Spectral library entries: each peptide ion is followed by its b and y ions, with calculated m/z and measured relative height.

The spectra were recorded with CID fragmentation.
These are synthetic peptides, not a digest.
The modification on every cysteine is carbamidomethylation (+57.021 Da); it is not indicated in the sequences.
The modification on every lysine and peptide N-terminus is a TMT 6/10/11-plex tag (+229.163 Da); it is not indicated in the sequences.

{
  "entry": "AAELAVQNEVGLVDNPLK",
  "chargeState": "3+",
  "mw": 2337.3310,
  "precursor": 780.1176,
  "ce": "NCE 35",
  "peakList": [[293.710, 0.018, "y(3)^2"], [301.207, 0.035, "b(1)"], [350.731, 0.035, "y(4)^2"], [372.244, 0.053, "b(2)"], [376.276, 0.631, "y(1)"], [457.779, 0.053, "y(6)^2"], [489.360, 0.333, "y(2)"], [501.287, 0.053, "b(3)"], [514.321, 0.105, "y(7)^2"], [542.832, 0.123, "y(8)^2"], [586.413, 0.859, "y(3)"], [592.366, 0.123, "y(9)^2"], [614.371, 0.140, "b(4)"], [656.887, 0.614, "y(10)^2"], [685.408, 0.368, "b(5)"], [700.456, 0.526, "y(4)"], [713.909, 0.684, "y(11)^2"], [784.477, 0.351, "b(6)"], [815.482, 1.000, "y(5)"], [827.472, 0.105, "y(13)^2"], [862.991, 0.053, "y(14)^2"], [912.535, 0.281, "b(7)"], [914.551, 0.474, "y(6)"], [919.533, 0.018, "y(15)^2"], [984.054, 0.035, "y(16)^2"], [1019.573, 0.018, "y(17)^2"], [1026.578, 0.105, "b(8)"], [1027.635, 0.105, "y(7)"], [1084.656, 0.281, "y(8)"], [1155.621, 0.140, "b(9)"], [1183.725, 0.123, "y(9)"], [1254.689, 0.193, "b(10)"], [1311.711, 0.105, "b(11)"], [1312.767, 0.070, "y(10)"], [1424.795, 0.053, "b(12)"], [1523.863, 0.035, "b(13)"], [1638.890, 0.018, "b(14)"]]
}

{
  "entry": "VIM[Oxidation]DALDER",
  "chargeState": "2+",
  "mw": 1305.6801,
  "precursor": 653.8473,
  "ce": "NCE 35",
  "peakList": [[304.162, 1.000, "y(2)"], [329.239, 0.056, "b(1)"], [589.358, 0.111, "b(3)"], [603.310, 0.556, "y(5)"], [704.385, 0.333, "b(4)"], [978.456, 0.056, "y(8)"], [1003.533, 0.944, "b(7)"], [1132.576, 0.111, "b(8)"]]
}

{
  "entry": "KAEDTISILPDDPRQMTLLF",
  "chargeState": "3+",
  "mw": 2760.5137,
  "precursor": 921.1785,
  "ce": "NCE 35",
  "peakList": [[394.258, 0.010, "b(3)^2"], [451.771, 0.110, "b(4)^2"], [502.295, 0.050, "b(5)^2"], [558.837, 0.120, "b(6)^2"], [587.428, 0.020, "b(1)"], [602.353, 0.230, "b(7)^2"], [658.465, 0.040, "b(2)"], [658.895, 0.340, "b(8)^2"], [666.834, 0.050, "y(11)^2"], [715.437, 0.670, "b(9)^2"], [723.376, 0.020, "y(12)^2"], [752.401, 0.010, "y(6)"], [779.919, 0.010, "y(13)^2"], [787.508, 0.020, "b(3)"], [821.477, 0.080, "b(11)^2"], [823.435, 0.020, "y(14)^2"], [878.990, 1.000, "b(12)^2"], [879.977, 0.150, "y(15)^2"], [902.535, 0.060, "b(4)"], [1003.582, 0.020, "b(5)"], [1005.555, 0.710, "y(8)"], [1069.597, 0.010, "b(15)^2"], [1116.667, 0.030, "b(6)"], [1120.582, 0.030, "y(9)"], [1135.117, 0.010, "b(16)^2"], [1185.641, 0.030, "b(17)^2"], [1203.698, 0.020, "b(7)"], [1235.609, 0.010, "y(10)"], [1242.183, 0.070, "b(18)^2"], [1298.725, 0.030, "b(19)^2"], [1316.783, 0.040, "b(8)"], [1332.662, 0.260, "y(11)"], [1429.867, 0.060, "b(9)"], [1445.746, 0.050, "y(12)"], [1756.973, 0.010, "b(12)"]]
}

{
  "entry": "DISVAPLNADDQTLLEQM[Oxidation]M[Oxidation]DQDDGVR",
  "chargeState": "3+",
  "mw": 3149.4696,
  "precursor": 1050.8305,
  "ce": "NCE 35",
  "peakList": [[331.209, 0.090, "y(3)"], [345.197, 0.050, "b(1)"], [446.236, 0.120, "y(4)"], [458.281, 0.070, "b(2)"], [545.313, 0.110, "b(3)"], [549.713, 0.010, "y(9)^2"], [561.263, 0.270, "y(5)"], [644.382, 0.550, "b(4)"], [678.264, 0.060, "y(11)^2"], [689.321, 0.080, "y(6)"], [715.419, 1.000, "b(5)"], [734.806, 0.210, "y(12)^2"], [791.348, 0.090, "y(13)^2"], [804.348, 0.200, "y(7)"], [812.472, 0.020, "b(6)"], [841.872, 0.230, "y(14)^2"], [905.901, 0.060, "y(15)^2"], [925.556, 0.250, "b(7)"], [951.384, 0.250, "y(8)"], [963.414, 0.080, "y(16)^2"], [1020.928, 0.080, "y(17)^2"], [1039.599, 0.330, "b(8)"], [1056.446, 0.020, "y(18)^2"], [1098.419, 0.260, "y(9)"], [1110.636, 0.130, "b(9)"], [1113.468, 0.130, "y(19)^2"], [1170.010, 0.010, "y(20)^2"], [1218.536, 0.100, "y(21)^2"], [1225.663, 0.110, "b(10)"], [1226.478, 0.300, "y(10)"], [1254.055, 0.090, "y(22)^2"], [1303.589, 0.020, "y(23)^2"], [1340.690, 0.130, "b(11)"], [1347.105, 0.020, "y(24)^2"], [1355.520, 0.440, "y(11)"], [1468.604, 0.320, "y(12)"], [1569.796, 0.070, "b(13)"], [1581.688, 0.070, "y(13)"], [1682.736, 0.180, "y(14)"], [1795.964, 0.150, "b(15)"], [1925.006, 0.110, "b(16)"], [1925.822, 0.140, "y(16)"]]
}

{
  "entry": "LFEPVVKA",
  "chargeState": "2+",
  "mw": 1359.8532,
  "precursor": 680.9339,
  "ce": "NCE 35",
  "peakList": [[343.254, 0.390, "b(1)"], [371.755, 0.030, "y(5)^2"], [447.313, 0.230, "y(2)"], [490.323, 0.270, "b(2)"], [546.381, 0.210, "y(3)"], [619.365, 0.890, "b(3)"], [645.450, 0.240, "y(4)"], [716.418, 0.020, "b(4)"], [742.502, 1.000, "y(5)"], [815.486, 0.080, "b(5)"], [871.545, 0.150, "y(6)"], [914.555, 0.060, "b(6)"], [1018.613, 0.190, "y(7)"]]
}

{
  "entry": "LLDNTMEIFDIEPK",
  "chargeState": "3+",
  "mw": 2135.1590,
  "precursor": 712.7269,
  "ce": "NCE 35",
  "peakList": [[343.254, 0.010, "b(1)"], [358.231, 0.040, "y(4)^2"], [376.276, 0.110, "y(1)"], [456.338, 0.020, "b(2)"], [473.328, 1.000, "y(2)"], [489.279, 0.040, "y(6)^2"], [545.821, 0.020, "y(7)^2"], [571.365, 0.030, "b(3)"], [602.371, 0.310, "y(3)"], [610.342, 0.020, "y(8)^2"], [675.862, 0.030, "y(9)^2"], [685.408, 0.060, "b(4)"], [786.456, 0.020, "b(5)"], [830.482, 0.070, "y(5)"], [917.496, 0.050, "b(6)"], [977.551, 0.030, "y(6)"], [1046.539, 0.140, "b(7)"], [1159.623, 0.100, "b(8)"], [1306.691, 0.050, "b(9)"], [1421.718, 0.060, "b(10)"]]
}

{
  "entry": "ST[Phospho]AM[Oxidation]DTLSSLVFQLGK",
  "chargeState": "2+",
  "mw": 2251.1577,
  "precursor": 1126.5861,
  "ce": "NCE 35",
  "peakList": [[376.276, 0.110, "y(1)"], [433.297, 0.120, "y(2)"], [498.216, 0.070, "b(2)"], [546.381, 0.100, "y(3)"], [569.253, 0.030, "b(3)"], [604.366, 0.020, "y(9)^2"], [674.440, 0.070, "y(4)"], [711.432, 0.020, "y(11)^2"], [716.289, 0.060, "b(4)"], [768.945, 0.040, "y(12)^2"], [821.508, 0.270, "y(5)"], [831.316, 0.130, "b(5)"], [842.463, 0.040, "y(13)^2"], [920.577, 0.150, "y(6)"], [932.363, 0.040, "b(6)"], [968.489, 0.030, "y(15)^2"], [1033.661, 1.000, "y(7)"], [1045.447, 0.730, "b(7)"], [1120.693, 0.010, "y(8)"], [1207.725, 0.090, "y(9)"], [1320.809, 0.040, "y(10)"], [1421.857, 0.180, "y(11)"], [1431.664, 0.040, "b(11)"], [1536.883, 0.040, "y(12)"], [1578.732, 0.010, "b(12)"], [1683.919, 0.030, "y(13)"], [1754.956, 0.040, "y(14)"]]
}

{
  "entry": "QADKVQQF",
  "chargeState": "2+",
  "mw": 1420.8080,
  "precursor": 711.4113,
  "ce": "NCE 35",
  "peakList": [[294.145, 0.020, "y(2)"], [358.229, 0.190, "b(1)"], [422.203, 0.030, "y(3)"], [429.266, 0.100, "b(2)"], [451.279, 0.180, "b(4)^2"], [497.282, 0.010, "y(6)^2"], [500.813, 0.320, "b(5)^2"], [521.272, 0.030, "y(4)"], [532.801, 0.030, "y(7)^2"], [544.293, 0.910, "b(3)"], [564.843, 0.720, "b(6)^2"], [628.872, 1.000, "b(7)^2"], [878.530, 0.830, "y(5)"], [901.551, 0.070, "b(4)"], [993.557, 0.110, "y(6)"], [1000.619, 0.150, "b(5)"], [1064.594, 0.240, "y(7)"], [1128.678, 0.070, "b(6)"]]
}

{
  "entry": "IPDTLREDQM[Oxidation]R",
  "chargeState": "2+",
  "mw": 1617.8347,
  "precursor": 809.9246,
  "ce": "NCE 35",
  "peakList": [[343.254, 0.100, "b(1)"], [450.213, 0.100, "y(3)"], [555.334, 0.250, "b(3)"], [638.801, 0.100, "y(10)^2"], [722.869, 0.100, "b(10)^2"], [769.466, 1.000, "b(5)"], [1054.609, 0.050, "b(7)"], [1064.515, 0.100, "y(8)"], [1169.636, 0.400, "b(8)"]]
}